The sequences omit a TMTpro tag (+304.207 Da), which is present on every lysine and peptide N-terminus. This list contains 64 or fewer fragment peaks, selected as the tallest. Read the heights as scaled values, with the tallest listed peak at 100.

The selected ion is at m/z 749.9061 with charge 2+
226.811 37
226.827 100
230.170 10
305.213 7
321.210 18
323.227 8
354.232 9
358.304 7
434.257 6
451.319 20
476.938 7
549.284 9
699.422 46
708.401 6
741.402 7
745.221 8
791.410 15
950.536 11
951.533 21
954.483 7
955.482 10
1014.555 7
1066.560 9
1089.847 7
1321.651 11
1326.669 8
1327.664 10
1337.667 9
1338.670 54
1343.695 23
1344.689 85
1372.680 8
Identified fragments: y6 = 708.401 | y8 = 950.536 | b1 = 434.257 | b2 = 549.284 | b4 = 791.410 | b5 = 954.483 | p-NH3++ = 741.402 | cleaved tag = 305.213
Sequence: EDLEYISAVR
Est. probability: 0.90
Mods: only the fixed ones
Elemental formula: C60[13C]7H108N14[15N]2O22
Calculated mass: 1497.8000 Da
Intensity explained: 12%
Bonds covered: 4 of 9
Source protein: L,D-TPase catalytic domain-containing protein (Bd3741, Q6MH22)
Location: 117-126
Protein's organism: Bdellovibrio bacteriovorus
Measured neutral mass: 1497.798 Da
Order not shown by the fragments: L3-E4, I6-R10

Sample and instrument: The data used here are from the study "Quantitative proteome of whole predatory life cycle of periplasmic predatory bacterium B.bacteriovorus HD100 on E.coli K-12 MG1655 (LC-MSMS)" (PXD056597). The sample comes from Bdellovibrio bacteriovorus HD100. Peptides were generated by digestion with trypsin. What were the spectra measured on? Orbitrap Fusion Lumos.